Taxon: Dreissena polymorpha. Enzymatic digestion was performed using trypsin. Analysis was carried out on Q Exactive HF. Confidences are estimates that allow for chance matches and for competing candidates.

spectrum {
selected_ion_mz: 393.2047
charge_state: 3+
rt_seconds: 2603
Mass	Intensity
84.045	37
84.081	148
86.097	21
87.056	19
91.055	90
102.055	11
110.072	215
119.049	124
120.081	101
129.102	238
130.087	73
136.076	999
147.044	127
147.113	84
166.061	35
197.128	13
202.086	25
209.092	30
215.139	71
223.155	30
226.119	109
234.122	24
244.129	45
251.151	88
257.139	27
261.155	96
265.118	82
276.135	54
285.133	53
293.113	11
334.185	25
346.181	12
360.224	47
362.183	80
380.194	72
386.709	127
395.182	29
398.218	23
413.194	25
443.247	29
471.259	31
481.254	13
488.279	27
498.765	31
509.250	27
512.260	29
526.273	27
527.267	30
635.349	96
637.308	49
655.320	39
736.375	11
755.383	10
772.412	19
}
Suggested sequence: YELHFQVNK - 99%
Modified residues: none
Formula: C55H80N14O15
Monoisotopic mass: 1176.5928 Da
Explained intensity: 78%
Bond coverage: 7 of 8
Source protein: Vitellogenin domain-containing protein (DPMN_192633, A0A9D4BFA6)
Species: Dreissena polymorpha
Measured neutral mass: 1176.592 Da
Peak labels:
84.045 immonium E-H2O
84.081 immonium K-NH3
86.097 immonium L/I
87.056 immonium N
102.055 immonium E
110.072 immonium H
120.081 immonium F
129.102 y1-H2O
130.087 y1-NH3
136.076 immonium Y
147.113 y1
223.155 internal-LH-CO
244.129 y2-NH3
251.151 internal-LH
257.139 internal-HF-CO
261.155 y2
265.118 a2
276.135 internal-FQ
285.133 internal-HF
293.113 b2
360.224 y3
362.183 internal-ELH-H2O
380.194 internal-ELH
386.709 y6++
398.218 internal-LHF
413.194 internal-HFQ
443.247 y7++
471.259 y4-NH3
488.279 y4
498.765 y8-H2O++
512.260 internal-HFQV
526.273 internal-LHFQ
635.349 y5
755.383 y6-NH3
772.412 y6